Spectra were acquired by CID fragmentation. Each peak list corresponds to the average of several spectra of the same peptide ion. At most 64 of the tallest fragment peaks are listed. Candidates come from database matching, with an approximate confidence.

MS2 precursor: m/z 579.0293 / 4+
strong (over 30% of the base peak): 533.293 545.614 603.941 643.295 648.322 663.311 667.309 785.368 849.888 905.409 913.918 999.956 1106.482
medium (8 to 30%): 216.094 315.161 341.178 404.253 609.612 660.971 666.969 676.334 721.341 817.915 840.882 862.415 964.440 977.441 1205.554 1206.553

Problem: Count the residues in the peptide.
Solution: A total of 21 residues.

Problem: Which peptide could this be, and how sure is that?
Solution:
- TNVATQEGAHVVEDDVDETKR	0.99

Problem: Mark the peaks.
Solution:
  216.094 b2
  315.161 b3
  404.253 y3
  533.293 y4
  609.612 y16^3+
  643.295 y17^3+
  648.322 y5
  666.969 y18^3+
  667.309 y18^3+ iso1
  721.341 y12^2+
  785.368 y14^2+
  840.882 y15-H2O^2+
  849.888 y15^2+
  862.415 y7
  905.409 y16-NH3^2+
  913.918 y16^2+
  964.440 y17^2+
  977.441 y8
  999.956 y18^2+
  1106.482 y9
  1205.554 y10
  1206.553 y10 iso1

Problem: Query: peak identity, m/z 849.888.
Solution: Ion: y15^2+. m/z: 849.888. Corresponds to the last 15 residues (EGAHVVEDDVDETKR), charge 2+.

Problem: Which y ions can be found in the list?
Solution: y3, y4, y5, y7, y8, y9, y10, y12, y14, y15, y16, y17 and y18.

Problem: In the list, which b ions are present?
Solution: b2 and b3.